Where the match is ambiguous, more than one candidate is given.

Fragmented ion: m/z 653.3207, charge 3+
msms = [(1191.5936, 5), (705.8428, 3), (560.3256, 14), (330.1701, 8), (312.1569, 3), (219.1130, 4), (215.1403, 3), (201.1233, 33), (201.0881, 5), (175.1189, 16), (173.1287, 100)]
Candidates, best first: {"SLEAFAMFASDLDAASRR": "fairly high"}
Modifications: none; Elemental formula: C84H132N24O28S; Calculated monoisotopic mass: 1956.9364 Da; Bond coverage: 4 of 17; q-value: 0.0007; Precursor neutral mass: 1956.940 Da
Ions assigned:
175.1189  y1
560.3256  y5
705.8428  y13++
201.1233  b2
312.1569  b3-H2O
173.1287  a2
201.0881  int. EA
219.1130  int. AF

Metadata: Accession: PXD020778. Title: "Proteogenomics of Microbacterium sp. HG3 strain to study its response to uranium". Taxon: Microbacterium sp. The sample: strain: HG3. Proteolysis was carried out with trypsin. The peptides were measured on Q Exactive HF.